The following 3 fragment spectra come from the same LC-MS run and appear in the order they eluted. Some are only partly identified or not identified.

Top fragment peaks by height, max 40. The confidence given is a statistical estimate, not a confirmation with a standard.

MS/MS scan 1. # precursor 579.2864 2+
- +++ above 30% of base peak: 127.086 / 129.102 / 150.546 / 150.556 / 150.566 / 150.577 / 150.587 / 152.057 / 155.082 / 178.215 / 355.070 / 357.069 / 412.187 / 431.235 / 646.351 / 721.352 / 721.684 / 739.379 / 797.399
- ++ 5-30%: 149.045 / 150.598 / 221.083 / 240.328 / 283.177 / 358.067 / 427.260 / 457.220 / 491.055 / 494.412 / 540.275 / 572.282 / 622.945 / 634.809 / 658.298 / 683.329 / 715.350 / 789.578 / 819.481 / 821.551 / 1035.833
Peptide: no confident match

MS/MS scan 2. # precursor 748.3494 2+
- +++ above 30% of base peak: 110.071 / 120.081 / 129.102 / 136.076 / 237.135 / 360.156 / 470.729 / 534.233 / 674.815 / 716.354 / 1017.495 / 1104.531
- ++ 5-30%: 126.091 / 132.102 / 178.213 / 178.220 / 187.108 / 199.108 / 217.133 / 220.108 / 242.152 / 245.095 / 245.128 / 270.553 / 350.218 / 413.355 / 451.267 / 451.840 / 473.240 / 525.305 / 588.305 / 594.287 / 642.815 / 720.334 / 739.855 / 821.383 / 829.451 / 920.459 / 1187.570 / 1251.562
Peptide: FPM[Oxidation]SPVTSVHGGTY
Estimated probability: 0.99
Competing matches: -
Calculated monoisotopic mass: 1494.6813 Da | Mass error: +2.0 ppm | Matched intensity: 61% | Bond coverage: 8 of 13
Annotation: imm H 110.071 | imm F 120.081 | imm Y 136.076 | int. SV 187.108 | a2 217.133 | int. VH 237.135 | int. PM[Oxidation] 245.095 | b2 245.128 | y5 534.233 | y13-CH4SO^2 642.815 | y13^2 674.815 | parent-CH4SO^2 716.354 | y7 720.334 | y8 821.383 | y9 920.459 | y10 1017.495 | y11 1104.531 | y12-CH4SO 1187.570 | y12 1251.562

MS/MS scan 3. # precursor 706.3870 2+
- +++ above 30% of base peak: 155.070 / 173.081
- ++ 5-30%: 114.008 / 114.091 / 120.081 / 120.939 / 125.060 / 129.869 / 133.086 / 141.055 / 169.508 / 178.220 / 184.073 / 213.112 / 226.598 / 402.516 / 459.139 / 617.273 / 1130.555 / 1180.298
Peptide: none found

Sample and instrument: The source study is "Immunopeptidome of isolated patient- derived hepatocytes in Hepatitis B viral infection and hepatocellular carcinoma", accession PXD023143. Organism(s): Homo sapiens. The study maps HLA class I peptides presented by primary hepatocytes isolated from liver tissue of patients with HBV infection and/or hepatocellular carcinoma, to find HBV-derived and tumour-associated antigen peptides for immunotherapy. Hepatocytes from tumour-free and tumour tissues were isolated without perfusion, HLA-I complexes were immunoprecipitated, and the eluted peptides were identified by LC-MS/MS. Conditions of this sample: extract: HLA-I bound peptides (immunoprecipitation). Digestion enzyme: none used. These are HCD spectra acquired on Orbitrap Fusion Lumos.